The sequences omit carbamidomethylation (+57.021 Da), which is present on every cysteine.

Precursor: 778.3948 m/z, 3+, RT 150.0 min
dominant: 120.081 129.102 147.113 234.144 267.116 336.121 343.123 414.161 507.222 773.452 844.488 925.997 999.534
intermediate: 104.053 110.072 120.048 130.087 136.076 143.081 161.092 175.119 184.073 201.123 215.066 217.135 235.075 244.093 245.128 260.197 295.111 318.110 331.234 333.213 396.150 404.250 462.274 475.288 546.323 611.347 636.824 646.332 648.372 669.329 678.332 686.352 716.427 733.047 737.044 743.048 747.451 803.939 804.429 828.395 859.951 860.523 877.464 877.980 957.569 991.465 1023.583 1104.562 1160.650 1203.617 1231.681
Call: TSM(ox)FPFFDIAHYLVSVMALK, very high, 99%
Molecular formula: C111H165N23O28S2
Calculated mass: 2332.1636 Da
Error: -0.4 ppm
Share of listed intensity explained: 53%
From protein: Trimeric intracellular cation channel type B (Tmem38b, Q9DAV9)
Position in protein: 15-34
Taxon: Mus musculus
Residues whose order the peaks leave open: T1-M3, F7-I9, S15-V16
Interpreted peaks: 925.997: y16^2, 120.081: immonium F, 129.102: y1-H2O, 147.113: y1, 336.121: b3, 267.116: internal M(ox)F-CO, 507.222: internal PFFD, 999.534: y17^2, 1023.583: y9, 1160.650: y10, 260.197: y2, 110.072: immonium H, 136.076: immonium Y, 1231.681: y11, 245.128: internal FP, 217.135: internal FP-CO, 161.092: a2, 648.372: y6, 860.523: y8, 803.939: y14^2, 130.087: y1-NH3, 318.110: b3-H2O, 331.234: y3, 462.274: y4, 235.075: internal SM(ox), 295.111: internal M(ox)F, 877.464: y15^2, 104.053: immonium M, 747.451: y7

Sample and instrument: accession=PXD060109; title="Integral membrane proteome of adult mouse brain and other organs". The sample was taken from Mus musculus. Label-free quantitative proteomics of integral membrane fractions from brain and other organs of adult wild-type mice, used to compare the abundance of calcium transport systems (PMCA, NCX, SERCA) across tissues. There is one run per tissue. Recorded for this sample: genotype: wild type; material: skeletal muscle; extract: integral membrane fraction (carbonate-extracted); time: adult. enzyme=trypsin.